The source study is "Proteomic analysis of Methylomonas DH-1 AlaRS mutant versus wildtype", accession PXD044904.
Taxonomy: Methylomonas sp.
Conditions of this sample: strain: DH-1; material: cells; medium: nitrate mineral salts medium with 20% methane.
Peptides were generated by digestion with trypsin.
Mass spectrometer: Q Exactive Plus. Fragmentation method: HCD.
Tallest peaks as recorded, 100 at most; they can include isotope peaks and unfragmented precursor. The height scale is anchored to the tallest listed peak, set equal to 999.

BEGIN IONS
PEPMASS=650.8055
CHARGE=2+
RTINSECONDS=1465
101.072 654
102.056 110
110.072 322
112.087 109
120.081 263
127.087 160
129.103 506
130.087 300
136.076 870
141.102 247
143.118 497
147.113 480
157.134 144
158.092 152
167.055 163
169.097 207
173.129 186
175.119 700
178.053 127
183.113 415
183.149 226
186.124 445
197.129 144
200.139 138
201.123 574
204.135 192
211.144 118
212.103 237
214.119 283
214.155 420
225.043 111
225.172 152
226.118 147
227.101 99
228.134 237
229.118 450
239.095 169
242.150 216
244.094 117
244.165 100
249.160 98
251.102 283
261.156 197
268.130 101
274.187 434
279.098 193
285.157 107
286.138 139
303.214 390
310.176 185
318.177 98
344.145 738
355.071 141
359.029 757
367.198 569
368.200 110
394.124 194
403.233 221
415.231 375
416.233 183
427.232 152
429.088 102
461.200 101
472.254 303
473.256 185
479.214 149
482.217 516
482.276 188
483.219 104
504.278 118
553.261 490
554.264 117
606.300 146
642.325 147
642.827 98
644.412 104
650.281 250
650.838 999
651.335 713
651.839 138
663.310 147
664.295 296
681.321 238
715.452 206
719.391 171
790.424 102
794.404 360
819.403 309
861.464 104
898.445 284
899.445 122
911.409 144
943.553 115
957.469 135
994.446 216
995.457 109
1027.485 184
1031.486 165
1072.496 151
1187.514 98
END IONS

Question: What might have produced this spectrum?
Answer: LDDYLQAN[Deamidated]GYK (confident)

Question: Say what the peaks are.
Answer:
* 101.072 = Imm-Q
* 129.103 = y_1-H2O+
* 130.087 = y_1-NH3+
* 136.076 = Imm-Y
* 147.113 = y_1+
* 201.123 = a_2+
* 229.118 = b_2+
* 244.094 = internal AN[Deamidated]G
* 310.176 = y_2+
* 344.145 = b_3+
* 367.198 = y_3+
* 368.200 = y_3+ isotope
* 394.124 = internal DDY
* 553.261 = y_5+
* 554.264 = y_5+ isotope
* 664.295 = y_6-NH3+
* 681.321 = y_6+
* 794.404 = y_7+
* 957.469 = y_8+
* 1072.496 = y_9+
* 1187.514 = y_10+